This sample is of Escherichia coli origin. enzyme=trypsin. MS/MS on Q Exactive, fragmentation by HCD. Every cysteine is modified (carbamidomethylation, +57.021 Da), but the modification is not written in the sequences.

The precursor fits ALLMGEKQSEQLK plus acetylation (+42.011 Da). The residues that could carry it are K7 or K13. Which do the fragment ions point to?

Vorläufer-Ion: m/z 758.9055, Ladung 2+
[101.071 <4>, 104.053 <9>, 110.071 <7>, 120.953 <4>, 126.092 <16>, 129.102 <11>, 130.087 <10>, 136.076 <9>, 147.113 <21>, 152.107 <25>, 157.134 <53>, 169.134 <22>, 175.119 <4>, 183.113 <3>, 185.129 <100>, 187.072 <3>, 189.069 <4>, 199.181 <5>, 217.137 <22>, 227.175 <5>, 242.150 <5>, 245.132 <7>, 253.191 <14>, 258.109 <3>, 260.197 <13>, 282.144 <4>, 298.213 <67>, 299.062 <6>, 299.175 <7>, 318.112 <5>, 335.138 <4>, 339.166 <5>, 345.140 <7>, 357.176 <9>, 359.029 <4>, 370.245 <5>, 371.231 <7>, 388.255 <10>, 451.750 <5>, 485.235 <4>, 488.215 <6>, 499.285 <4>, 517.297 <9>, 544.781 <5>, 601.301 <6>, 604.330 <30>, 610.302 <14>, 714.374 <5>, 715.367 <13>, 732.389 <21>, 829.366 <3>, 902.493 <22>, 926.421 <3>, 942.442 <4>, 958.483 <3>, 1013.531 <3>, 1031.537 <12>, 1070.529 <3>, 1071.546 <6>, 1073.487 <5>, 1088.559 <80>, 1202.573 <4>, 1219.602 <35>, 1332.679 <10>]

Placement on K7 fits y1 at 147.113, y5 at 604.330 and y6 at 732.389; placement on K13 does not. The answer is K7, corresponding to ALLMGEK(ac)QSEQLK.

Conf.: fairly high
Annotation:
- 101.071: imm Q
- 104.053: imm M
- 126.092: imm K(ac)-17
- 129.102: y1-18
- 130.087: y1-17
- 147.113: y1
- 157.134: a2
- 185.129: b2
- 187.072: int(GE)
- 189.069: int(MG)
- 199.181: int(LL-28)
- 217.137: int(LM-28)
- 227.175: int(LL)
- 242.150: int(QL)
- 245.132: int(LM)
- 258.109: int(EQ)
- 260.197: y2
- 298.213: b3
- 318.112: int(MGE)
- 339.166: int(GEK(ac)-18)
- 345.140: int(QSE)
- 357.176: int(GEK(ac))
- 370.245: y3-18
- 371.231: y3-17
- 388.255: y3
- 451.750: y7^2+
- 485.235: int(GEK(ac)Q)
- 488.215: int(MGEK(ac))
- 499.285: y4-18
- 517.297: y4
- 544.781: y9^2+
- 601.301: y10-18^2+
- 604.330: y5
- 610.302: y10^2+
- 714.374: y6-18
- 715.367: y6-17
- 732.389: y6
- 902.493: y7
- 1013.531: y8-18
- 1031.537: y8
- 1088.559: y9
- 1202.573: y10-17
- 1219.602: y10
- 1332.679: y11